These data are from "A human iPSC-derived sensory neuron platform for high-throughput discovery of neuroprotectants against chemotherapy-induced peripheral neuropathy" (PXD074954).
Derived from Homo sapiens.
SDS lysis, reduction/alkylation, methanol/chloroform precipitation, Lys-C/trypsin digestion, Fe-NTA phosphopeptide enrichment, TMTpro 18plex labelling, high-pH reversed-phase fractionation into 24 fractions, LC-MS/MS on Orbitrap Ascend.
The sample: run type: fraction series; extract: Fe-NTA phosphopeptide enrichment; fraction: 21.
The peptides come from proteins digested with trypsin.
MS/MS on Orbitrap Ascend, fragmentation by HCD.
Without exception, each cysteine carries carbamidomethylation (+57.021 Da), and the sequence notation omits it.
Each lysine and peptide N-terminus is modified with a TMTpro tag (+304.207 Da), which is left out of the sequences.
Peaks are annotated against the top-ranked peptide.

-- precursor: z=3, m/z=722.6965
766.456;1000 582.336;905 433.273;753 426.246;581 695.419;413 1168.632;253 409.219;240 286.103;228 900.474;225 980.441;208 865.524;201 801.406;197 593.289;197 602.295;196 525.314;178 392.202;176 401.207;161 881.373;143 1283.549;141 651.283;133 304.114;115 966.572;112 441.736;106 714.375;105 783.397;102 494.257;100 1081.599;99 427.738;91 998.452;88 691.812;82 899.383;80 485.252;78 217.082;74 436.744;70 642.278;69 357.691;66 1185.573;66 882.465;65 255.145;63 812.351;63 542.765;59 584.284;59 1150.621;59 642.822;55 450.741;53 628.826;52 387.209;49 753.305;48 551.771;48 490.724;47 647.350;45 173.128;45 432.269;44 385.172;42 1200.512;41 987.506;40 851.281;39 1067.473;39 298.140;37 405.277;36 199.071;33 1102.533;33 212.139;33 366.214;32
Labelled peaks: 426.246 y4, 525.314 y5, 582.336 y6, 695.419 y7, 766.456 y8, 865.524 y9, 966.572 y10, 1081.599 y11, 1168.632 y12, 433.273 b1, 812.351 b4, 899.383 b5, 998.452 b6, 1200.512 b8, 255.145 y2-NH3, 409.219 y4-NH3, 1150.621 y12-H2O, 714.375 b4-H3PO4, 801.406 b5-H3PO4, 881.373 b5-H2O, 900.474 b6-H3PO4, 980.441 b6-H2O, 987.506 b7-H3PO4, 1067.473 b7-H2O, 1102.533 b8-H3PO4, 1283.549 b9-H2O, 405.277 a1, 199.071 int. DT-H2O, 217.082 int. DT, 286.103 int. SDT-H2O, 304.114 int. SDT
Top candidate: QPS(+79.97)DSVSDTVALGVPGPR [near certain]
Modified residues: phosphorylation on S3 | Formula: C83[13C]7H150N23[15N]2O34P | Precursor error: -0.6 ppm | Share of listed intensity explained: 73% | Backbone bonds with an ion: 12 of 17 | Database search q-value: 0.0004 | Protein: Phosphofurin acidic cluster sorting protein 2 (PACS2, Q86VP3) | Residues the ladder does not order: P2-D4, P15-R18